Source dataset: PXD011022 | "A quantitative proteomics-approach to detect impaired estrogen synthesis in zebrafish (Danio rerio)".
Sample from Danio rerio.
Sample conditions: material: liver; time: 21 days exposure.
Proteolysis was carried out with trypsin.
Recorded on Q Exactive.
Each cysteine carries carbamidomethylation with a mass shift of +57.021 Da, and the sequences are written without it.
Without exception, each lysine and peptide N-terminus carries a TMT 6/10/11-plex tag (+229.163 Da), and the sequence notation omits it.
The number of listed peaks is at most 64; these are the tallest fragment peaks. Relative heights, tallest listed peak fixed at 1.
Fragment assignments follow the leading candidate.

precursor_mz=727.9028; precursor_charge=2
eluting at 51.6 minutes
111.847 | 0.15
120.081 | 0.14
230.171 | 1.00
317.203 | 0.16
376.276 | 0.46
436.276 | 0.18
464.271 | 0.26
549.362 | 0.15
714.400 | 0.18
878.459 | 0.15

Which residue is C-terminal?
Lysine, i.e. K.

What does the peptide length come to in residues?
The peptide has 8 residues.

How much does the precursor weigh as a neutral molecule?
A neutral mass of 1453.791 Da follows from (m/z − 1.00728) × 2.

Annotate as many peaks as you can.
y_1 (376.276), y_5 (878.459), b_1 (317.203), b_2 (464.271), a_2 (436.276), a_3 (549.362), immonium F (120.081), intact tag (230.171)

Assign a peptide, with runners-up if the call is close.
SFIWNSDK - 99%